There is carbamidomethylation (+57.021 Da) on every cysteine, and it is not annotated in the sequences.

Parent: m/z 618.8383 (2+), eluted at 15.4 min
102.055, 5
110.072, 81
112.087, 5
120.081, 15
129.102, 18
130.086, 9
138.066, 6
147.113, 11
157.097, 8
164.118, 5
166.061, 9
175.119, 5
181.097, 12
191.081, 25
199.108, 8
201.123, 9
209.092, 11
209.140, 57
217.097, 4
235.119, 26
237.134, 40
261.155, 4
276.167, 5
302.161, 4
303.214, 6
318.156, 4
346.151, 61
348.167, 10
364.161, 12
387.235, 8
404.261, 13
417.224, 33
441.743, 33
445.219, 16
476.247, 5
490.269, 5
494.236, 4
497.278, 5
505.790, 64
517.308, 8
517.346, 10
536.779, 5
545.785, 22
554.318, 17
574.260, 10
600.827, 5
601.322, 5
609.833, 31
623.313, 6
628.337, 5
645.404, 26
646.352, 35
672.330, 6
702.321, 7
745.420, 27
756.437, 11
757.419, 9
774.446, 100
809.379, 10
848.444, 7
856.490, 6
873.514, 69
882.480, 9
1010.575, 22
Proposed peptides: {"EPHVEQITRK": "99%"}
Elemental formula: C53H89N17O17 | Intensity explained: 71% | Bond coverage: 9 of 9 | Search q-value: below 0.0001 | Protein: Peroxynitrite isomerase THAP4 (Thap4, Q6P3Z3) | Protein's organism: Mus musculus | Measured neutral mass: 1235.662 Da | Order taken from the database: none
Assignments: 774.446 is y6, 110.072 is H immonium, 873.514 is y7, 505.790 is y8²⁺, 346.151 is b3-H2O, 209.140 is int. HV-CO, 237.134 is int. HV, 609.833 is parent-H2O²⁺, 235.119 is int. PH, 645.404 is y5, 1010.575 is y8, 545.785 is b9²⁺, 129.102 is y1-H2O, 554.318 is y9²⁺, 445.219 is b4-H2O, 404.261 is y3, 364.161 is b3, 756.437 is y6-H2O, 147.113 is y1, 209.092 is b2-H2O, 517.346 is y4, 574.260 is b5-H2O, 130.086 is y1-NH3, 757.419 is y6-NH3, 199.108 is a2, 387.235 is y3-NH3, 702.321 is b6-H2O, 856.490 is y7-NH3, 303.214 is y2, 536.779 is b9-H2O²⁺, 112.087 is R-NH3 immonium, 102.055 is a1, 497.278 is y8-NH3²⁺, 494.236 is int. HVEQ

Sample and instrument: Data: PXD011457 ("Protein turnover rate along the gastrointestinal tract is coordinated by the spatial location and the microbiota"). Sample from Mus musculus. Sample details: fraction: SAX fraction pH 11. The proteins had been digested by trypsin. Fragmentation | HCD.